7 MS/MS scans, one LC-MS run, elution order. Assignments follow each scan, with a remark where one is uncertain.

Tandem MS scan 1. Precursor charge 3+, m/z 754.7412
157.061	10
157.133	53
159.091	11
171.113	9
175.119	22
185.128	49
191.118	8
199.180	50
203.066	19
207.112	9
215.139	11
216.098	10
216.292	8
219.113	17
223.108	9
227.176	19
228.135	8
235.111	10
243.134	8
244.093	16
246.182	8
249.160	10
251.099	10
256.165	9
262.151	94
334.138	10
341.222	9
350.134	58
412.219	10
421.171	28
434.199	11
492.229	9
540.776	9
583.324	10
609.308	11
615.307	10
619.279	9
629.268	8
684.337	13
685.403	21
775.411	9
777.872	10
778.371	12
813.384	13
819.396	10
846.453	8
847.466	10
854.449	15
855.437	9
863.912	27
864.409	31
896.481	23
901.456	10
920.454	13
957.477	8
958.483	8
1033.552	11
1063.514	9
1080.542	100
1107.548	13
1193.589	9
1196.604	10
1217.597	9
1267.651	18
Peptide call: IINEPTAAAIAYGLDKKDTEK via the M+1 peak (prob. 0.85) / other (prob. 0.15)
Formula: C100H165N25O34 | Calculated monoisotopic mass: 2260.1951 Da | Precursor neutral mass: 2261.202 Da (M+1 peak)
Ions assigned: 199.180 a2, 227.176 b2, 341.222 b3, 492.229 y4, 896.481 y17++, 1033.552 y9, 1196.604 y10, 1267.651 y11

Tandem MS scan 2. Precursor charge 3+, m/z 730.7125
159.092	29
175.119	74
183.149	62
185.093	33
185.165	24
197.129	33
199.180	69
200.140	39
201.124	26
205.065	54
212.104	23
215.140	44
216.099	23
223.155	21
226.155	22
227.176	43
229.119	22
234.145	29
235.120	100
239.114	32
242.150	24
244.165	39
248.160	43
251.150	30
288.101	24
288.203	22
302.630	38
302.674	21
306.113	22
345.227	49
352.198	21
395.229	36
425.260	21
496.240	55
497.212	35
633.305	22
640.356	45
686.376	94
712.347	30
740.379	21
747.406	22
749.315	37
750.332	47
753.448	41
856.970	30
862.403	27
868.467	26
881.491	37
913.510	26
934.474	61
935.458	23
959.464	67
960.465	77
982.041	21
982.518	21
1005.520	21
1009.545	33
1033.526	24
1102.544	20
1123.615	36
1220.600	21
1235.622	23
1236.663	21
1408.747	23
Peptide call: M[Oxidation]GTAYLQATLNQQLTNHIR via the M+1 peak (prob. 0.99)
Formula: C93H153N29O30S | Calculated monoisotopic mass: 2188.1059 Da | Protein: dynamin GTPase (EmuJ_000105900, A0A087VYT3) | Protein positions: 273-291 | Precursor neutral mass: 2189.116 Da (M+1 peak)
Ions assigned: 175.119 y1, 205.065 b2, 288.101 b3-H2O, 288.203 y2, 306.113 b3, 425.260 y3, 640.356 y5, 753.448 y6, 881.491 y7, 1009.545 y8, 1123.615 y9, 1236.663 y10, 1408.747 y12

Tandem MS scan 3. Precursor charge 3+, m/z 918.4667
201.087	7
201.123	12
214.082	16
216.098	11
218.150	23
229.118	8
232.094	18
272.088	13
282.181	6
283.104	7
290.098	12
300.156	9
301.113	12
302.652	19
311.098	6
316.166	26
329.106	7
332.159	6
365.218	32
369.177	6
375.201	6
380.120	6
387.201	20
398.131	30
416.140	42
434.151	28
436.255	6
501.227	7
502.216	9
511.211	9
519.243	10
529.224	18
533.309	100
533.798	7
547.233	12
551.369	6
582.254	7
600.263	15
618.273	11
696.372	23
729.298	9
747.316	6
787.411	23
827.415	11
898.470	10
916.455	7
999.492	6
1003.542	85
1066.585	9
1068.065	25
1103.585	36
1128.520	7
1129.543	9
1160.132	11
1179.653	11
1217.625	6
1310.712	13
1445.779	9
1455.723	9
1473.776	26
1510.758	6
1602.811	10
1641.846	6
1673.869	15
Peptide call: SGSSDLAEPIALRPTSETIMYPAFAK via the M+1 peak (prob. 0.99)
Formula: C122H194N30O40S | Calculated monoisotopic mass: 2751.3789 Da | Protein: Proline--tRNA ligase (EmuJ_000520000, A0A068Y6M9) | Protein positions: 927-952 | Precursor neutral mass: 2752.378 Da (M+1 peak)
Ions assigned: 201.087 internal AE, 201.123 y2-NH3, 214.082 b3-H2O, 218.150 y2, 229.118 internal DL, 232.094 b3, 272.088 internal SSD-H2O, 282.181 internal PIA, 290.098 internal SSD, 300.156 internal DLA, 301.113 b4-H2O, 316.166 internal PAF, 332.159 internal YPA, 365.218 y3, 387.201 internal PAFA, 416.140 b5-H2O, 434.151 b5, 436.255 y4, 519.243 a6, 529.224 b6-H2O, 533.309 y5, 547.233 b6, 551.369 internal PIALR, 600.263 b7-H2O, 618.273 b7, 696.372 y6, 729.298 b8-H2O, 747.316 b8, 827.415 y7, 898.470 y16++, 1003.542 y18++, 1068.065 y19++, 1103.585 y20++, 1160.132 y21++, 1455.723 y13

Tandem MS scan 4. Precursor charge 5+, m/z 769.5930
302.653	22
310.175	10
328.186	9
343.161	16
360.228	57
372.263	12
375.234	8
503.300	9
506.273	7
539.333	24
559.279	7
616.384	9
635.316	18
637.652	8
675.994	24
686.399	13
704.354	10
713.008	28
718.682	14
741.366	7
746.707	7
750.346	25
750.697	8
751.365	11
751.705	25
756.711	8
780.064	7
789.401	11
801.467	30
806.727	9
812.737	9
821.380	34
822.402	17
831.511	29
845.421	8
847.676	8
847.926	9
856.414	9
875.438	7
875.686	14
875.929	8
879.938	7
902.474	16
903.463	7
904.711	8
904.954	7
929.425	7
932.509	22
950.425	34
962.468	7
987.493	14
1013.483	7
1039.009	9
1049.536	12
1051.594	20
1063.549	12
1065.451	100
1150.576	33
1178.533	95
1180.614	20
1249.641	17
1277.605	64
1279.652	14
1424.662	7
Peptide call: EVVQDVTLHDLDIANARPQGGHDIVSMMGQLMKPK via the M+1 peak (prob. 0.80) / other (prob. 0.20)
Precursor neutral mass: 3842.929 Da (M+1 peak)
Ions assigned: 310.175 b3-H2O, 328.186 b3, 372.263 y3, 503.300 y4, 616.384 y5, 789.401 b22+++, 801.467 y7, 856.414 y16-NH3++, 932.509 y8, 1049.536 b19-NH3++, 1063.549 y9, 1150.576 y10, 1249.641 b11

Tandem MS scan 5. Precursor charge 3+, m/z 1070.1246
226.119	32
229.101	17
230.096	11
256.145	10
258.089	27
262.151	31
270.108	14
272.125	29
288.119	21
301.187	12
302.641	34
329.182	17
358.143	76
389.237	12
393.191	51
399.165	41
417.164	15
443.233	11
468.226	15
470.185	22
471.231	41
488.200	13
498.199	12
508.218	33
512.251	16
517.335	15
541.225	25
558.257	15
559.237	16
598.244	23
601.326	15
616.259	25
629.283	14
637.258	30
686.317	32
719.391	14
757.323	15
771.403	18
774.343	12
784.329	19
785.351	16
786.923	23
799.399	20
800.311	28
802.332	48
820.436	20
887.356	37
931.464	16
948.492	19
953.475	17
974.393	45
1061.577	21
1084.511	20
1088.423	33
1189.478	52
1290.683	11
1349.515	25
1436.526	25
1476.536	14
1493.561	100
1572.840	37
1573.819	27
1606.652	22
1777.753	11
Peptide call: SEAEAAGWPMEISAGLIGSC[Carbamidomethyl]TNSSYEDMSR via the M+2 peak (prob. 0.90)
Formula: C132H204N36O51S3 | Calculated monoisotopic mass: 3205.3638 Da | Protein: Aconitate hydratase, mitochondrial (EmuJ_000158800, A0A087VZY6) | Protein positions: 363-392 | Precursor neutral mass: 3207.352 Da (M+2 peak)
Ions assigned: 229.101 internal PM, 262.151 y2, 270.108 b3-H2O, 272.125 internal AEA, 288.119 b3, 329.182 internal ISAG, 358.143 internal PME, 393.191 y3, 417.164 b4, 470.185 b5-H2O, 488.200 b5, 508.218 y4, 541.225 b6-H2O, 558.257 internal PMEIS, 559.237 b6, 598.244 b7-H2O, 616.259 b7, 637.258 y5, 774.343 a8, 784.329 b8-H2O, 800.311 y6, 802.332 b8, 887.356 y7, 974.393 y8, 1088.423 y9, 1189.478 y10, 1349.515 y11, 1436.526 y12, 1476.536 y13-NH3, 1493.561 y13, 1606.652 y14

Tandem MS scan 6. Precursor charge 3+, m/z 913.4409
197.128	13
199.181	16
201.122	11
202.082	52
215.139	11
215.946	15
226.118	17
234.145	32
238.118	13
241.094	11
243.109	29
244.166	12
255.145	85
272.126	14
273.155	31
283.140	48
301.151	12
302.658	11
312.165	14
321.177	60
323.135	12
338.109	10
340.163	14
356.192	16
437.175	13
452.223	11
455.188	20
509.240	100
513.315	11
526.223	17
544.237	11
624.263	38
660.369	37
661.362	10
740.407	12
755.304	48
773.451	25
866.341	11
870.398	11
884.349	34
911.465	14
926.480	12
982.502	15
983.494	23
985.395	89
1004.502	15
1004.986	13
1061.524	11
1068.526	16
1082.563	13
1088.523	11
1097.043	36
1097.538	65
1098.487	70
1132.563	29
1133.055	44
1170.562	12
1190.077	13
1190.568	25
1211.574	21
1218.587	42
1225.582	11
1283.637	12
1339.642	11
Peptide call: GGSVGDAGGAADRVINQLLTEMDGMSSK via the M+2 peak (prob. 0.99)
Formula: C110H186N34O43S2 | Calculated monoisotopic mass: 2735.2854 Da | Protein: vesicle-fusing ATPase (EmuJ_000471600, A0A068XZ47) | Protein positions: 580-607 | Precursor neutral mass: 2737.301 Da (M+2 peak)
Ions assigned: 197.128 internal LT-H2O, 202.082 b3, 215.139 internal LT, 234.145 y2, 243.109 internal NQ, 272.126 internal VGD, 273.155 a4, 283.140 b4-H2O, 301.151 b4, 321.177 y3, 340.163 b5-H2O, 356.192 internal INQ, 452.223 y4, 455.188 b6-H2O, 509.240 y5, 526.223 b7-H2O, 544.237 b7, 624.263 y6, 755.304 y7, 866.341 y8-H2O, 884.349 y8, 911.465 y16++, 982.502 b21-H2O++, 985.395 y9, 1004.502 y18++, 1068.526 y20++, 1088.523 y21-NH3++, 1097.043 y21++, 1097.538 y21++ 13C, 1098.487 y10, 1132.563 y22++, 1133.055 y22++ 13C, 1170.562 b14, 1190.077 y23++, 1211.574 y11, 1218.587 y24++, 1283.637 b15, 1339.642 y12

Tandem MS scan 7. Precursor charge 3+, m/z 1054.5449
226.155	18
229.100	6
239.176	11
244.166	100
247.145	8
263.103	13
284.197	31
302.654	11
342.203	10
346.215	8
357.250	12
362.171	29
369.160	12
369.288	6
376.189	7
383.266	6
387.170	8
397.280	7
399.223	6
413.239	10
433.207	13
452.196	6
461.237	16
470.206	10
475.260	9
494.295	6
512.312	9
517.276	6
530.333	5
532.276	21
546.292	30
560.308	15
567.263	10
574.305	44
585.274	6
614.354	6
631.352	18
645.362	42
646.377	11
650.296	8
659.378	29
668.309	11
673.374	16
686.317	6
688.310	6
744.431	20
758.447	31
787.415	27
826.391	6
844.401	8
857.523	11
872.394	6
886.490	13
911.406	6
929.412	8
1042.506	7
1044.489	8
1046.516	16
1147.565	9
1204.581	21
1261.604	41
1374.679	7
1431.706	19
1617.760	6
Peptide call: VALIDFVVPTPMGTTWGLGGTC[Carbamidomethyl]VNVGC[Carbamidomethyl]IPK via the M+2 peak (prob. 0.99)
Formula: C142H227N35O40S3 | Calculated monoisotopic mass: 3158.5967 Da | Protein: thioredoxin-disulfide reductase (NADPH) (EmuJ_000222300, A0A087W1F1) | Protein positions: 98-127 | Precursor neutral mass: 3160.613 Da (M+2 peak)
Ions assigned: 226.155 y2-H2O, 229.100 internal PM, 244.166 y2, 247.145 internal FV, 263.103 internal DF, 284.197 b3, 342.203 internal LID, 346.215 internal FVV, 357.250 y3, 362.171 internal DFV, 369.288 a4, 376.189 internal IDF, 387.170 internal TPMG, 397.280 b4, 413.239 internal ALID, 461.237 internal DFVV, 494.295 b5-H2O, 512.312 b5, 517.276 y4, 574.305 y5, 585.274 internal PTPMGT, 659.378 b6, 673.374 y6, 758.447 b7, 787.415 y7, 857.523 b8, 886.490 y8, 1044.489 y20-NH3++, 1046.516 y9, 1147.565 y10, 1204.581 y11, 1261.604 y12, 1374.679 y13, 1431.706 y14, 1617.760 y15

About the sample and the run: Derived from Echinococcus multilocularis. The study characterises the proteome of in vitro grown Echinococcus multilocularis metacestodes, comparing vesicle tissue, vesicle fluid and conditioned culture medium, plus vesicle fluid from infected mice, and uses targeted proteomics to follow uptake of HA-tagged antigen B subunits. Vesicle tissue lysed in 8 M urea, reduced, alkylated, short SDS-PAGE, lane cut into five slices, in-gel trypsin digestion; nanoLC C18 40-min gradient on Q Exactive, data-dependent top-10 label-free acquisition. Recorded for this sample: material: metacestode vesicle tissue; method: nanoLC C18, Q Exactive, data-dependent label-free. enzyme=trypsin. MS/MS fragmentation: HCD.